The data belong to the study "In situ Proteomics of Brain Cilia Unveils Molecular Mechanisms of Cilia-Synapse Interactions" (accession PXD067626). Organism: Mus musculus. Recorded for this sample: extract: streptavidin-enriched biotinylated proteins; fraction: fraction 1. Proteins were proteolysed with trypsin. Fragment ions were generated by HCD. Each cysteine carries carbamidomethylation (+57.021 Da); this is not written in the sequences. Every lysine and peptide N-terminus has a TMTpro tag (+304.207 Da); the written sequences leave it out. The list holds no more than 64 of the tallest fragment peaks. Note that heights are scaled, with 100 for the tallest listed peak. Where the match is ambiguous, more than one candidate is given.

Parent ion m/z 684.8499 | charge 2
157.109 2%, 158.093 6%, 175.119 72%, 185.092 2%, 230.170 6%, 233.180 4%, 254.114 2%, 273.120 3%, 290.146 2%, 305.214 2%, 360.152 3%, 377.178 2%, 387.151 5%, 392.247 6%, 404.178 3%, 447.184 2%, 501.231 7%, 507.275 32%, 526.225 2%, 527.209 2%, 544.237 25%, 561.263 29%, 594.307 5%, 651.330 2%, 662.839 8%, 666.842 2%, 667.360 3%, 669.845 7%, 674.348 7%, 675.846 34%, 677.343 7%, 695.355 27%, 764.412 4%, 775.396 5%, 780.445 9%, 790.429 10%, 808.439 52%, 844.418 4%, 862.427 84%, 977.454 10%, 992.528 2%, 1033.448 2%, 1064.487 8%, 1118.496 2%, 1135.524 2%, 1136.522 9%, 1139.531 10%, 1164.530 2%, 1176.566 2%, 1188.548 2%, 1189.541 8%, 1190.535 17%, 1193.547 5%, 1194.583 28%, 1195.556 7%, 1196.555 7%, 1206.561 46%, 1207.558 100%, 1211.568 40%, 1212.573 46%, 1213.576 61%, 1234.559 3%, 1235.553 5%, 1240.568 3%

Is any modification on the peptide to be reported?
No reportable modification.

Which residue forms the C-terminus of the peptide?
R, arginine.

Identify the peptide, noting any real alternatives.
SDSTIPSSDR
Match probability: 99%

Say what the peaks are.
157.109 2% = y1-18, 158.093 6% = y1-17, 175.119 72% = y1, 185.092 2% = int. PS, 230.170 6% = unassigned, 233.180 4% = unassigned, 254.114 2% = unassigned, 273.120 3% = y2-17, 290.146 2% = y2, 305.214 2% = tag ion, 360.152 3% = y3-17, 377.178 2% = y3, 387.151 5% = int. PSSD, 392.247 6% = b1, 404.178 3% = unassigned, 447.184 2% = y4-17, 501.231 7% = unassigned, 507.275 32% = b2, 526.225 2% = unassigned, 527.209 2% = unassigned, 544.237 25% = y5-17, 561.263 29% = y5, 594.307 5% = b3, 651.330 2% = unassigned, 662.839 8% = unassigned, 666.842 2% = unassigned, 667.360 3% = a4, 669.845 7% = unassigned, 674.348 7% = y6, 675.846 34% = precursor-18^2, 677.343 7% = b4-18, 695.355 27% = b4, 764.412 4% = unassigned, 775.396 5% = y7, 780.445 9% = a5, 790.429 10% = b5-18, 808.439 52% = b5, 844.418 4% = y8-18, 862.427 84% = y8, 977.454 10% = y9, 992.528 2% = b7, 1033.448 2% = unassigned, 1064.487 8% = unassigned, 1118.496 2% = unassigned, 1135.524 2% = unassigned, 1136.522 9% = unassigned, 1139.531 10% = unassigned, 1164.530 2% = unassigned, 1176.566 2% = b9-18, 1188.548 2% = unassigned, 1189.541 8% = unassigned, 1190.535 17% = unassigned, 1193.547 5% = unassigned, 1194.583 28% = b9, 1195.556 7% = unassigned, 1196.555 7% = unassigned, 1206.561 46% = unassigned, 1207.558 100% = unassigned, 1211.568 40% = unassigned, 1212.573 46% = unassigned, 1213.576 61% = unassigned, 1234.559 3% = unassigned, 1235.553 5% = unassigned, 1240.568 3% = unassigned

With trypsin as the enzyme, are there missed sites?
Missed cleavages: none.